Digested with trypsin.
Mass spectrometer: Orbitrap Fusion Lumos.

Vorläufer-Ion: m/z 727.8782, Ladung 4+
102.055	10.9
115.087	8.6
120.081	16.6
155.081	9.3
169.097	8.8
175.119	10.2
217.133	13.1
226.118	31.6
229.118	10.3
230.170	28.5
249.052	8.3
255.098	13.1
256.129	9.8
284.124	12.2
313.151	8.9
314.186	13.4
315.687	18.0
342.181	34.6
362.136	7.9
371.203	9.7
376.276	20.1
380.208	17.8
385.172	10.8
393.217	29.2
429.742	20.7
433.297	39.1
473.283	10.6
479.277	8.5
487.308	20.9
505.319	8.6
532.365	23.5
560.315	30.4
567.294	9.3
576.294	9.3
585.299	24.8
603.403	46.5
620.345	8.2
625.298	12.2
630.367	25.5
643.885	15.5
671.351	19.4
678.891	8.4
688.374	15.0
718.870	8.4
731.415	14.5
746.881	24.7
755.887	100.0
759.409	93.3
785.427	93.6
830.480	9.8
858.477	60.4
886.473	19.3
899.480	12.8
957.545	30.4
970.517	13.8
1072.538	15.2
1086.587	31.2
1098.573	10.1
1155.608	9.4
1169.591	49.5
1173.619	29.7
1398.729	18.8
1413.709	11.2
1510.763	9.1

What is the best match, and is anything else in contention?
[Acetyl]-TEK[TMT6plex]EVVESPQPPFPGETPQSGLQR (very high, 99%)

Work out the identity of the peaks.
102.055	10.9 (E immonium)
115.087	8.6 (?)
120.081	16.6 (F immonium)
155.081	9.3 (int. PG)
169.097	8.8 (?)
175.119	10.2 (y1)
217.133	13.1 (?)
226.118	31.6 (int. PQ)
229.118	10.3 (int. EV)
230.170	28.5 (intact tag)
249.052	8.3 (?)
255.098	13.1 (b2-H2O)
256.129	9.8 (?)
284.124	12.2 (int. PGE)
313.151	8.9 (int. SPQ)
314.186	13.4 (?)
315.687	18.0 (b3(2+))
342.181	34.6 (int. PPF)
362.136	7.9 (?)
371.203	9.7 (b4-H2O(2+))
376.276	20.1 (?)
380.208	17.8 (b4(2+))
385.172	10.8 (int. PGET)
393.217	29.2 (y7(2+))
429.742	20.7 (b5(2+))
433.297	39.1 (?)
473.283	10.6 (y4)
479.277	8.5 (b6(2+))
487.308	20.9 (int. EK[TMT6plex])
505.319	8.6 (?)
532.365	23.5 (?)
560.315	30.4 (y5)
567.294	9.3 (int. PQPPF)
576.294	9.3 (y11-H2O(2+))
585.299	24.8 (y11(2+))
603.403	46.5 (?)
620.345	8.2 (?)
625.298	12.2 (int. PPFPGE)
630.367	25.5 (b3)
643.885	15.5 (?)
671.351	19.4 (y6-NH3)
678.891	8.4 (?)
688.374	15.0 (y6)
718.870	8.4 (?)
731.415	14.5 (a4)
746.881	24.7 (y14-H2O(2+))
755.887	100.0 (y14(2+))
759.409	93.3 (b4)
785.427	93.6 (y7)
830.480	9.8 (a5)
858.477	60.4 (b5)
886.473	19.3 (y8)
899.480	12.8 (?)
957.545	30.4 (b6)
970.517	13.8 (?)
1072.538	15.2 (y10)
1086.587	31.2 (b7)
1098.573	10.1 (?)
1155.608	9.4 (b8-H2O)
1169.591	49.5 (y11)
1173.619	29.7 (b8)
1398.729	18.8 (b10)
1413.709	11.2 (y13)
1510.763	9.1 (y14)

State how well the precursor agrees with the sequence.
theoretical_mz=727.8777; error=+0.7 ppm.

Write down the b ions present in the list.
b3, b4, b5, b6, b7, b8 and b10.

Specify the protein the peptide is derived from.
SH3 and cysteine-rich domain-containing protein 3 (Stac3, Q8BZ71), residues 2 to 25.